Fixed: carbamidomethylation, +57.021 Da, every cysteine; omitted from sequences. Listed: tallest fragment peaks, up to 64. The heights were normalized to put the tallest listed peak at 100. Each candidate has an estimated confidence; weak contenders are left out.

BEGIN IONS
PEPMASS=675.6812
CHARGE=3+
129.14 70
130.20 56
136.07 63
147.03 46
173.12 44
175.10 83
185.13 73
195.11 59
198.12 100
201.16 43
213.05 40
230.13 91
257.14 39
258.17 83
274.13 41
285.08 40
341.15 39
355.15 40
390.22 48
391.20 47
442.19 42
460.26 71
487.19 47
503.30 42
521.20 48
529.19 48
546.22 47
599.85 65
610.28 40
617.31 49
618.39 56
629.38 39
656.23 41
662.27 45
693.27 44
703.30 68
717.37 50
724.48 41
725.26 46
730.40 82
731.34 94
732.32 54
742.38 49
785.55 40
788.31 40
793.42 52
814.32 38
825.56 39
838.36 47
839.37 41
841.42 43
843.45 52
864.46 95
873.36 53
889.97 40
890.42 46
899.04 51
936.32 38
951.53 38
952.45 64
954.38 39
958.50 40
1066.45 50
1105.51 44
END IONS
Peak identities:
| m/z | ion |
|---|---|
| 129.14 | y1-H2O |
| 136.07 | immonium Y |
| 147.03 | y1 |
| 230.13 | b2 |
| 257.14 | y2-H2O |
| 390.22 | y3 |
| 503.30 | y4 |
| 617.31 | y5 |
| 730.40 | y6 |
| 793.42 | b7 |
| 843.45 | y7 |
Possible sequences: {"TQPSYTDKFNLLNLDQK": "very high"}
Calculated mass: 2024.0215 Da
Precursor mass error: +0.1 ppm
Bonds covered: 8 of 16
Source protein: Uncharacterized protein (Tery_0196, Q119Y9)
Location: 142-158
Protein's organism: Trichodesmium erythraeum
Observed mass: 2024.022 Da

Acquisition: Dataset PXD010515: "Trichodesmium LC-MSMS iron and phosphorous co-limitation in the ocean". Sample: Trichodesmium erythraeum IMS101. Experimental condition: strain: IMS101. The enzyme used for digestion was trypsin. The instrument was Orbitrap Fusion. The fragment scans are low resolution (about ±0.5 m/z).